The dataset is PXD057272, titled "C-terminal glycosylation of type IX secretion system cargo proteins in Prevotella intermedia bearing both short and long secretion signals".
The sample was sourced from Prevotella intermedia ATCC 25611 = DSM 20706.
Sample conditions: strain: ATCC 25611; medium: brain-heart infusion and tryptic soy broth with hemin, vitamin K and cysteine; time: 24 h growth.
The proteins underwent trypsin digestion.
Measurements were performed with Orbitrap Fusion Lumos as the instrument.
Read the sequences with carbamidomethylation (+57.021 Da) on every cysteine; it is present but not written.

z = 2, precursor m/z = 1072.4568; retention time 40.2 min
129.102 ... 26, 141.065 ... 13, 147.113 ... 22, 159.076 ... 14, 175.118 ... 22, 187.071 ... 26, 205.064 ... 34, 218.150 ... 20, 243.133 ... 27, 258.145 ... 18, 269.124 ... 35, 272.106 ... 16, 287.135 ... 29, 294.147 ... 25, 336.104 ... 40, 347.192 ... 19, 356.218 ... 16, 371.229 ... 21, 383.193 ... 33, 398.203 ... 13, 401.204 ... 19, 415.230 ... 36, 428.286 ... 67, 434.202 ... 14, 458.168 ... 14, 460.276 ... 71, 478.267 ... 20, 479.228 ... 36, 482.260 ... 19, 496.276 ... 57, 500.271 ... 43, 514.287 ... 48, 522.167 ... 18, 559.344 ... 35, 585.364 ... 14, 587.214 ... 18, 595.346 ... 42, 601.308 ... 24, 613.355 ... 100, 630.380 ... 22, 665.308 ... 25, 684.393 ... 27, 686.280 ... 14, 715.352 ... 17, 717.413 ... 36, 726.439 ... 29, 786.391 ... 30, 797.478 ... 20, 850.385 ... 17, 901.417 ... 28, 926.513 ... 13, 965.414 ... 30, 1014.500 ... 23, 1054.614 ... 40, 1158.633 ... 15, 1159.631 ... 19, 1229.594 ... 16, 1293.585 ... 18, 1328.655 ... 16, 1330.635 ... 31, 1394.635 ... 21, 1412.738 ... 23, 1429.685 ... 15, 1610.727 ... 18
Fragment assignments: 336.104: b3 | 415.230: y4-CH4SO | 479.228: y4 | 205.064: b2 | 1330.635: y12-CH4SO | 965.414: y8 | 786.391: y7-CH4SO | 901.417: y8-CH4SO | 129.102: y1-H2O | 665.308: y5 | 294.147: y2 | 601.308: y5-CH4SO | 1014.500: y9-CH4SO | 147.113: y1 | 1394.635: y12 | 522.167: b5 | 587.214: b6-CH4SO | 1293.585: y11 | 850.385: y7 | 715.352: y6-CH4SO | 272.106: b3-CH4SO | 1229.594: y11-CH4SO | 458.168: b5-CH4SO | 686.280: b7-CH4SO | 141.065: b2-CH4SO
Rank 1: M(ox)GMGEEVTSQIDANWGQM(ox)K (moderate, 75%); MGM(ox)GEEVTSQIDANWGQM(ox)K (very low, 20%)
The site of the modification is ambiguous.
Neutral mass: 2142.899 Da